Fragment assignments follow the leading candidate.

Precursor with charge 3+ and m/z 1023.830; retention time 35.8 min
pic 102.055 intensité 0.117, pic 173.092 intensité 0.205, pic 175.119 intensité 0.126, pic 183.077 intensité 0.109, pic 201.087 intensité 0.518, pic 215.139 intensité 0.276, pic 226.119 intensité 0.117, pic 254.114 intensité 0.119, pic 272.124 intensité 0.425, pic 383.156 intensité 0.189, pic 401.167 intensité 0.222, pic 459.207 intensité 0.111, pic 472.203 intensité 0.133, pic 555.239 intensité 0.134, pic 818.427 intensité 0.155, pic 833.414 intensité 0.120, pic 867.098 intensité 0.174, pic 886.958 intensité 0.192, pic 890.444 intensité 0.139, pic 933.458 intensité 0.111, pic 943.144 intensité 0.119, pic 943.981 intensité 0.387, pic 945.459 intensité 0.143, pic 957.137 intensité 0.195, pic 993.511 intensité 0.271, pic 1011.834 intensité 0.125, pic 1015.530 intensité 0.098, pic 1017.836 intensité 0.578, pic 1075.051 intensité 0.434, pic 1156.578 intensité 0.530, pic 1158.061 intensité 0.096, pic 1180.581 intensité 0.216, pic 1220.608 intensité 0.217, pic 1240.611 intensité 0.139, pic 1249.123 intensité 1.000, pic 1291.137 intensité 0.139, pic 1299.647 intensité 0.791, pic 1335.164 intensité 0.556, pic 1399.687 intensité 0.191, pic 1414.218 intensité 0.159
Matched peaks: 102.055 a1; 173.092 a2; 175.119 y1; 183.077 b2-H2O; 201.087 b2; 215.139 int(LT); 254.114 b3-H2O; 272.124 b3; 383.156 b4-H2O; 401.167 b4; 472.203 b5; 555.239 b6-H2O; 818.427 y14^2; 886.958 y15^2; 933.458 y24^3; 943.981 y16^2; 945.459 b16^2; 957.137 y25^3; 993.511 y17^2; 1017.836 precursor-H2O^3; 1075.051 y18^2; 1156.578 y19^2; 1180.581 y11; 1220.608 y20^2; 1240.611 y21-NH3^2; 1249.123 y21^2; 1291.137 y22-NH3^2; 1299.647 y22^2; 1335.164 y23^2; 1399.687 y24^2
Top hit: EAAEATGQYYVNHRWLGGMLTNMSTIR
Estimated confidence: high, 99%
Mods: none | Matched intensity: 88% | Bond coverage: 14 of 26 | Source protein: Small ribosomal subunit protein uS2 (rpsB, B2UPX6) | Measured neutral mass: 3068.468 Da

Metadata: In terms of species, the sample is from Akkermansia muciniphila ATCC BAA-835. Recorded for this sample: strain: MucT (ATCC BAA-835); material: cells; medium: basal medium; treatment: vehicle control; time: 21 h. Digest: trypsin. Instrument and fragmentation method: Orbitrap Exploris 480, HCD.